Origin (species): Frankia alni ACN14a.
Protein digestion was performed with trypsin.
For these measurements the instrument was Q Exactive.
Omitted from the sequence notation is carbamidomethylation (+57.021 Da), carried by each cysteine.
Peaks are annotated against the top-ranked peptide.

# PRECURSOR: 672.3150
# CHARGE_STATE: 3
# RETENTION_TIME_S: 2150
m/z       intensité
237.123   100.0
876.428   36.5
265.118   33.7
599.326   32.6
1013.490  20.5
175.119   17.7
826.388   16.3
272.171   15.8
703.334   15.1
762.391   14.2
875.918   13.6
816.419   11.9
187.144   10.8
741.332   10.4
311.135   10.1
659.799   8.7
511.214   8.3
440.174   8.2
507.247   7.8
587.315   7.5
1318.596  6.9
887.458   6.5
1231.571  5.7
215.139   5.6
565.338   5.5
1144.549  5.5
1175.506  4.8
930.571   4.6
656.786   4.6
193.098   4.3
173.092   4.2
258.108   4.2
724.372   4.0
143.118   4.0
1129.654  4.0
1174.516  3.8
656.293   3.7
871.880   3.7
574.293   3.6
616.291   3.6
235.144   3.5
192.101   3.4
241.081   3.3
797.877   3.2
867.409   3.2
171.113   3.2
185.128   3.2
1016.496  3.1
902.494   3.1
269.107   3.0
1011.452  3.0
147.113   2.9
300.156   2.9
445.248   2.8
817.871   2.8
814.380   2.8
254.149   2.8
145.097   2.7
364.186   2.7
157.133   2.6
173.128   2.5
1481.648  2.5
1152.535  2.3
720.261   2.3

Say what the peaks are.
237.123 a2, 876.428 y7, 265.118 b2, 599.326 y5, 1013.490 y8, 175.119 y1, 826.388 y14²⁺, 762.391 y6, 875.918 y15²⁺, 741.332 y12²⁺, 659.799 y11²⁺, 507.247 y8²⁺, 1318.596 y11, 1231.571 y10, 1144.549 y9, 143.118 internal GL-CO, 616.291 y10²⁺, 797.877 y13²⁺, 867.409 y15-NH3²⁺, 171.113 internal GL, 269.107 internal MH, 817.871 y14-NH3²⁺, 364.186 b3, 1481.648 y12

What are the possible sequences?
- TYVGLYSSMHNYPAQQR, probability 0.90